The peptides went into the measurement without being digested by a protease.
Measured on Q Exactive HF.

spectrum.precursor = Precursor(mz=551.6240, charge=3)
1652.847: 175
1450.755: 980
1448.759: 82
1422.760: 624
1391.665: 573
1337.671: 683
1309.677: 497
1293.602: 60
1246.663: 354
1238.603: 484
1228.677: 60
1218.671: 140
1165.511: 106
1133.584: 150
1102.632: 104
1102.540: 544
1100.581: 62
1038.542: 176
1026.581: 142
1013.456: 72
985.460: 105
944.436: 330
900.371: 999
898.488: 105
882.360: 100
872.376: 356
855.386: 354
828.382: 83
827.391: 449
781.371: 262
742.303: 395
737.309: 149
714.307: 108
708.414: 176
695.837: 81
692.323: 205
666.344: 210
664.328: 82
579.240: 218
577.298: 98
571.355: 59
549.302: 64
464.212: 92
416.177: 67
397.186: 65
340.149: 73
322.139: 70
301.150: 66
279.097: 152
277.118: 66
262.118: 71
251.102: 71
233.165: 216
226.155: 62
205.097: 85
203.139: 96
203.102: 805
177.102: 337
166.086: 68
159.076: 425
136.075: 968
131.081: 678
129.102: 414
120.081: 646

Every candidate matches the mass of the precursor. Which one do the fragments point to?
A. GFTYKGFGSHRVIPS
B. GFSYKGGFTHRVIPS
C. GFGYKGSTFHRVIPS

C, which is GFGYKGSTFHRVIPS. Number of matched b and y ions: 8 for A, 8 for B and 11 for C.

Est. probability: 0.99
Identified fragments: 120.081 [imm(F)], 136.075 [imm(Y)], 177.102 [a(2)], 203.102 [y(2)], 205.097 [b(2)], 262.118 [b(3)], 571.355 [y(5)], 708.414 [y(6)], 1100.581 [y(10)], 1228.677 [y(11)], 1238.603 [b(11)], 1309.677 [a(12)], 1337.671 [b(12)], 1422.760 [a(13)], 1448.759 [y(13)], 1450.755 [b(13)], 1652.847 [precursor]